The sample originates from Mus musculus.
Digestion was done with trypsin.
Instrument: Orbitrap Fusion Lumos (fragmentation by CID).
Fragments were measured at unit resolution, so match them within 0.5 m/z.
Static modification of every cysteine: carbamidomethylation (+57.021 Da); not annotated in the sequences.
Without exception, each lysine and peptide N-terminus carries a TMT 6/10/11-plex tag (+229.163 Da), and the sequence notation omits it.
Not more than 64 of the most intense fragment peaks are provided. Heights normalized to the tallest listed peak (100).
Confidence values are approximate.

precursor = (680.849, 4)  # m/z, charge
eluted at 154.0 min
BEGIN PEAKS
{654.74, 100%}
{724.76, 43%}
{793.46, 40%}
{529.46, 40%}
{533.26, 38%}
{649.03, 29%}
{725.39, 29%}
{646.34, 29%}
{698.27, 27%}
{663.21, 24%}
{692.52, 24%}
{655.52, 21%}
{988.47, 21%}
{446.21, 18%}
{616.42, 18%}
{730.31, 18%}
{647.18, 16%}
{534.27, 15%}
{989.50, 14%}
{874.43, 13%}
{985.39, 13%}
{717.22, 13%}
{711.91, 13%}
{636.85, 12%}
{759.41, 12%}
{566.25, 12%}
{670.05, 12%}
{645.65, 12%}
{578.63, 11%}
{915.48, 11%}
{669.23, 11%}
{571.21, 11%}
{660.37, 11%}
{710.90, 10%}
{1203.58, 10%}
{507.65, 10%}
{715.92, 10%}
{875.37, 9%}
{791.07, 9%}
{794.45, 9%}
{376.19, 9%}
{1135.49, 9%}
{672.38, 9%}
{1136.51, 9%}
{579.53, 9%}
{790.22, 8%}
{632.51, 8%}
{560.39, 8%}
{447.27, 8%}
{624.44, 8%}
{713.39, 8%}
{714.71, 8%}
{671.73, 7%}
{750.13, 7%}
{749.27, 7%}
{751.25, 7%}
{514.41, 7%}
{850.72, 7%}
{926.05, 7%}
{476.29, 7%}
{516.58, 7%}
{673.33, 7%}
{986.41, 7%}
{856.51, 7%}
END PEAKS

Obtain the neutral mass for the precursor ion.
Take the m/z, subtract 1.00728, multiply what remains by 4, and you get 2719.367 Da.

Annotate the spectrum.
654.74	b_15^3
724.76	b_11^2
793.46	b_12^2
529.46	b_12^3
533.26	y_5
646.34	y_6
698.27	b_4
988.47	y_9
647.18	y_6 isotope
534.27	y_5 isotope
989.50	y_9 isotope
874.43	y_8
985.39	b_7
636.85	y_11^2
759.41	y_7
571.21	b_8^2
715.92	b_11-18^2
875.37	y_8 isotope
1135.49	y_10
713.39	y_19^3
926.05	y_16^2
476.29	y_4
986.41	b_7 isotope
856.51	y_8-18

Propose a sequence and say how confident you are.
HSEDTADRPPLHFNDLLGFGPR (0.99)

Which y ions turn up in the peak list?
y4, y5, y6, y7, y8, y9, y10, y11, y16 and y19.

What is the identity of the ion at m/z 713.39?
The signal at m/z 713.39 is annotated y_19^3: the last 19 residues (DTADRPPLHFNDLLGFGPR), charge 3+.

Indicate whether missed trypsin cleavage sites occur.
None present.